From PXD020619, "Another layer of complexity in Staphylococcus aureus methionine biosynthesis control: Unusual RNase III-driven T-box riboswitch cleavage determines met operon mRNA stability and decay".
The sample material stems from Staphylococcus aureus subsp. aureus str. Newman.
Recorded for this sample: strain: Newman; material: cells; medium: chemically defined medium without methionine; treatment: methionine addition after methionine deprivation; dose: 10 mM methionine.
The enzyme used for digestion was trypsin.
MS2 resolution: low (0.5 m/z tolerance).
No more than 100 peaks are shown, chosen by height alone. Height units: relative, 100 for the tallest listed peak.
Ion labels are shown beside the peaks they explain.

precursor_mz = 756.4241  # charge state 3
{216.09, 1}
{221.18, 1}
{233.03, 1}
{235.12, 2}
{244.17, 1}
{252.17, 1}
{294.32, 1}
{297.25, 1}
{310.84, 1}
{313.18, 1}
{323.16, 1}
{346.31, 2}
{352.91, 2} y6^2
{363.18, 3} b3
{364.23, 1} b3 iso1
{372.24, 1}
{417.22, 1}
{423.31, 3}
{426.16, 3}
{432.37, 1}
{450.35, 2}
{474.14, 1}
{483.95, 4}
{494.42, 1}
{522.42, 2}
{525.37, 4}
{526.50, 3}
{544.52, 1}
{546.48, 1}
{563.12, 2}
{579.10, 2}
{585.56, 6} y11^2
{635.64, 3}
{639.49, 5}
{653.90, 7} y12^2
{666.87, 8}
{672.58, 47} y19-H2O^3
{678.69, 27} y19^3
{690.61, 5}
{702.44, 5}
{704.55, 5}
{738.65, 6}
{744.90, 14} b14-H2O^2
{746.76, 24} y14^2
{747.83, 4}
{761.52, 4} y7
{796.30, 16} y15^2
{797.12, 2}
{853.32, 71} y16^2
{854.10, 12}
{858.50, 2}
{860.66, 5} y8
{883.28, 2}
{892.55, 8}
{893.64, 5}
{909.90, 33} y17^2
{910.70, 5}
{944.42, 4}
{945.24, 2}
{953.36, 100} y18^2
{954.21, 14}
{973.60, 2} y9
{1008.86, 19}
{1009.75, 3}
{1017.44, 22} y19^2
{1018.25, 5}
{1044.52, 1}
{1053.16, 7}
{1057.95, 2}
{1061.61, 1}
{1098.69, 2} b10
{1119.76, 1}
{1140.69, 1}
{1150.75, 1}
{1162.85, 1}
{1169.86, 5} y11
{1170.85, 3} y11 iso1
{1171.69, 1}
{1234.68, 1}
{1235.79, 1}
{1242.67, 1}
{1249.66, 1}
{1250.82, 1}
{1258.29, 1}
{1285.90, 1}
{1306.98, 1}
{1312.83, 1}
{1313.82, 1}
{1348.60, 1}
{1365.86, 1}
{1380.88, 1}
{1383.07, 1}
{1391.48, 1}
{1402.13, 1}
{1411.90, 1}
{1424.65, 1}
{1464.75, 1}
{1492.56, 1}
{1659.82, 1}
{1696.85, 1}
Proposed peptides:
- YAQSLNVNAHPVIVGPITFVK	99%
Modified residues: none
Elemental formula: C106H167N27O28
Theoretical neutral mass: 2266.2474 Da
Species: Staphylococcus aureus
Precursor neutral mass: 2266.250 Da